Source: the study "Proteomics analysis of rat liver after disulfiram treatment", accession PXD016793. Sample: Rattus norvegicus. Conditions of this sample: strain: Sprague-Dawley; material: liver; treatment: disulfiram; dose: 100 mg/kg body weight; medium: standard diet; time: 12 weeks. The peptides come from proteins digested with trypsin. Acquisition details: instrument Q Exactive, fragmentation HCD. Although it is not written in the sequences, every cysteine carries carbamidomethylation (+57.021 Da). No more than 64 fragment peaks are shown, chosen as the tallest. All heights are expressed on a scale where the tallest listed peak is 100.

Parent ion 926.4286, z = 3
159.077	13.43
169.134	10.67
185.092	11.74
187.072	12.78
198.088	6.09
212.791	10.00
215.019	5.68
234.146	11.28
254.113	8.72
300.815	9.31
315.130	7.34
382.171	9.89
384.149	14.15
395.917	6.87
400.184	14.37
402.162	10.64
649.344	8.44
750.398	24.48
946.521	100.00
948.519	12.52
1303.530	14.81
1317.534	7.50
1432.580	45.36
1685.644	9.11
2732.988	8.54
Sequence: DAQSLSEDRGEDEPSSQPVTSQTVSK (prob. 0.90)
Calculated monoisotopic mass: 2776.2635 Da; Share of listed intensity explained: 71%; Protein match: Torsin-1A-interacting protein 1 (Tor1aip1, Q5PQX1); Residues: 152-177; Neutral mass: 2776.264 Da
Ion assignments: y9 at 946.52, b13 at 1432.58, y7 at 750.40, b12 at 1303.53, int(PSSQ) at 400.18, b4-18 at 384.15, a2 at 159.08, b2 at 187.07, int(PS) at 185.09, y2 at 234.15, b4 at 402.16, b3 at 315.13